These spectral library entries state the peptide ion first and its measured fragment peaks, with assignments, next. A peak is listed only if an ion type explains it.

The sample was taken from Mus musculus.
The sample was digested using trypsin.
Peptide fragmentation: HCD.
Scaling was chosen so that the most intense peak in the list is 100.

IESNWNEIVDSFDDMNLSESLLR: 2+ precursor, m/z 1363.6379
120.081 (56) (immonium F)
159.091 (51) (immonium W)
175.119 (74) (y1)
215.139 (24) (a2)
228.134 (22) (internal-NL)
243.133 (52) (b2)
288.202 (46) (y2)
301.128 (46) (internal-NW)
357.176 (51) (internal-NEI)
430.171 (38) (internal-WNE)
444.208 (21) (b4)
488.318 (63) (y4)
602.291 (21) (a5)
617.362 (40) (y5)
630.287 (21) (b5)
704.394 (100) (y6)
727.302 (48) (b6-17)
817.478 (47) (y7)
856.345 (21) (b7-17)
873.375 (51) (b7)
931.519 (56) (y8)
969.438 (21) (b8-17)
1062.561 (55) (y9)
1177.585 (22) (y10)
1292.609 (68) (y11)
1439.682 (46) (y12)
1526.711 (68) (y13)
1641.731 (91) (y14)
1740.802 (91) (y15)
1853.875 (23) (y16)
Probability: 0.99

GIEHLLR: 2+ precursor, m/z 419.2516
102.056 (11) (immonium E)
110.072 (27) (immonium H)
143.118 (100) (a2)
171.113 (19) (b2)
175.119 (36) (y1)
249.098 (13) (internal-EH-18)
251.150 (8) (internal-HL)
267.109 (10) (internal-EH)
269.677 (36) (y4^2)
288.203 (21) (y2)
325.193 (19) (y5-18^2)
334.199 (7) (y5^2)
362.183 (6) (internal-IEH-18)
380.193 (7) (internal-IEH)
401.287 (32) (y3)
538.346 (42) (y4)
649.380 (8) (y5-18)
667.389 (44) (y5)
Probability: 0.99

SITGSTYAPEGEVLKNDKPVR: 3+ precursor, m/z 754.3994
136.076 (10) (immonium Y)
159.077 (8) (internal-TG)
171.077 (7) (internal-ST-18)
173.129 (100) (a2)
175.119 (6) (y1)
189.087 (6) (internal-ST)
201.123 (34) (b2)
228.098 (6) (internal-TGS-18)
246.108 (5) (internal-TGS)
286.140 (12) (internal-GEV)
298.140 (5) (internal-APE)
302.171 (7) (b3)
371.240 (9) (y3)
413.167 (6) (internal-PEGE)
499.335 (27) (y4)
627.862 (8) (y11^2)
728.408 (8) (y6)
740.910 (57) (y13^2)
776.429 (24) (y14^2)
856.502 (7) (y7)
857.960 (13) (y15^2)
858.462 (15) (y15^2 isotope)
908.484 (8) (y16^2)
952.002 (6) (y17^2)
969.585 (8) (y8)
980.511 (10) (y18^2)
1031.036 (13) (y19^2)
1480.814 (14) (y13)
Probability: 0.99

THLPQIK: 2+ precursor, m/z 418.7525
101.071 (10) (immonium Q)
110.072 (37) (immonium H)
129.102 (35) (y1-18)
130.086 (20) (y1-17)
147.113 (26) (y1)
211.119 (9) (a2)
221.103 (9) (b2-18)
223.155 (11) (internal-HL-28)
226.118 (36) (internal-PQ)
239.114 (100) (b2)
251.150 (15) (internal-HL)
260.197 (17) (y2)
334.187 (7) (b3-18)
339.202 (25) (internal-LPQ)
352.197 (48) (b3)
368.229 (29) (y6^2)
371.227 (7) (y3-17)
388.255 (5) (y3)
452.286 (7) (internal-LPQI)
485.308 (63) (y4)
577.308 (9) (b5)
598.392 (39) (y5)
Probability: 0.99